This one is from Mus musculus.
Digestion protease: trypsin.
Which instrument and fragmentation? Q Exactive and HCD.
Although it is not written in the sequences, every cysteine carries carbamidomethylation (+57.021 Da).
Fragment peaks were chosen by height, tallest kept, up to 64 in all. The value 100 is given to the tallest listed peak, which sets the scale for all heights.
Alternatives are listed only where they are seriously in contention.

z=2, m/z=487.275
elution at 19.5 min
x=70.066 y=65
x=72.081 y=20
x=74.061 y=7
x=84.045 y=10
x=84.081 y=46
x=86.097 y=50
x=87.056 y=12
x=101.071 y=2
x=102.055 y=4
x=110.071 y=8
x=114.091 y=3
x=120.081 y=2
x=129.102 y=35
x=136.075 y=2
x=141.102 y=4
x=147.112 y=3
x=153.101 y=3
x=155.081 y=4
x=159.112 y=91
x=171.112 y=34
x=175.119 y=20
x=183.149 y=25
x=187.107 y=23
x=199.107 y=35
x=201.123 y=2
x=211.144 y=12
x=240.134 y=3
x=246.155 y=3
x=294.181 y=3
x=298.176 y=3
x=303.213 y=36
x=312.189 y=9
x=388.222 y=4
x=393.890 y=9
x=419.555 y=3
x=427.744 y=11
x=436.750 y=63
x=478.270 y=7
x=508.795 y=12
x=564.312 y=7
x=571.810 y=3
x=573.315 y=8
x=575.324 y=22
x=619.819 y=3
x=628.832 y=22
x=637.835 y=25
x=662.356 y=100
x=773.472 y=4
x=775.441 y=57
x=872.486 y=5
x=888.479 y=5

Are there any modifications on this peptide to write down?
Yes, namely a diglycine remnant of ubiquitin on K6.

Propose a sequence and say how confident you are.
1. TPLSSK(+114.04)AR, probability 99%

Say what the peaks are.
y1 175.12, y2 246.16, y4 575.32, y5 662.36, y6 775.44, y6²⁺ 388.22, y7 872.49, y7²⁺ 436.75, b2 199.11, b3 312.19, y7-H2O²⁺ 427.74, b3-H2O 294.18, a1 74.06, a2 171.11, prec-H2O²⁺ 478.27, int PL-CO 183.15, int LS 201.12, int PL 211.14, int PLS 298.18, imm P 70.07, imm L/I 86.10

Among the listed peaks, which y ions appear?
y1, y2, y4, y5, y6 and y7.

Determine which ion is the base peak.
What appears at m/z 662.356 is y5, namely the last 5 residues (SSKAR), charge 1+.

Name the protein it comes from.
Transforming growth factor beta regulator 1 (Tbrg1, Q3UB74), residues 13 to 20; number of other genes with the same peptide: 1.